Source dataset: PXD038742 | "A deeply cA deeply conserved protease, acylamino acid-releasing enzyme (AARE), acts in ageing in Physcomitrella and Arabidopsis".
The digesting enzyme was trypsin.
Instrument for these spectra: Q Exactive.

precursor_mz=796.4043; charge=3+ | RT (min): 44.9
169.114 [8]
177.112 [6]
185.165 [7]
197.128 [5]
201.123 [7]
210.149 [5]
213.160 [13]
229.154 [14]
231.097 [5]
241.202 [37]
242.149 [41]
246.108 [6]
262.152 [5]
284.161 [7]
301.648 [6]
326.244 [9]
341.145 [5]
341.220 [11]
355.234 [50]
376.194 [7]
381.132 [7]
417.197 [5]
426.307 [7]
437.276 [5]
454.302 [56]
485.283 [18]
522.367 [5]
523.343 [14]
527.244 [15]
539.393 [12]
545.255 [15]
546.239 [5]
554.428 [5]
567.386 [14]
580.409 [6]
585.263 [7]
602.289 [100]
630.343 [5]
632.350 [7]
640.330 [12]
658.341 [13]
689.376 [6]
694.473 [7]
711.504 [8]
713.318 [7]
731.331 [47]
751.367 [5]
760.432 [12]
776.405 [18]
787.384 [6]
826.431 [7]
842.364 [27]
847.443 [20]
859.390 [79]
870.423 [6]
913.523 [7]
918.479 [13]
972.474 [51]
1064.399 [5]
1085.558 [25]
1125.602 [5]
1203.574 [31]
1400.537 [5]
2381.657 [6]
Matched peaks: 262.152 [y2]; 376.194 [y3]; 602.289 [y5]; 301.648 [y5^2]; 731.331 [y6]; 859.390 [y7]; 972.474 [y8]; 1085.558 [y9]; 246.108 [b3]; 545.255 [b6]; 658.341 [b7]; 787.384 [b8]; 1203.574 [b12]; 585.263 [y5-NH3]; 713.318 [y6-H2O]; 842.364 [y7-NH3]; 527.244 [b6-H2O]; 640.330 [b7-H2O]; 870.423 [b9-H2O]; 630.343 [a7]; 185.165 [VL-CO internal]; 201.123 [SL internal]; 213.160 [VL internal]; 231.097 [ET internal]; 242.149 [IQ internal]; 326.244 [VLI internal]; 341.145 [PEN internal]; 355.234 [LIQ internal]; 417.197 [TSLD internal]; 454.302 [VLIQ internal]
Peptide call: TGSVEAIETSLDVLIQEPENSR (0.99)
Modifications: none
Molecular formula: C100H167N27O40
Precursor mass error: +2.0 ppm
Matched intensity: 68%
Backbone bonds with an ion: 12 of 21
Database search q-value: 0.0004
From protein: TPX2 C-terminal domain-containing protein (PHYPA_027792, A0A2K1IIK0)
Measured neutral mass: 2386.191 Da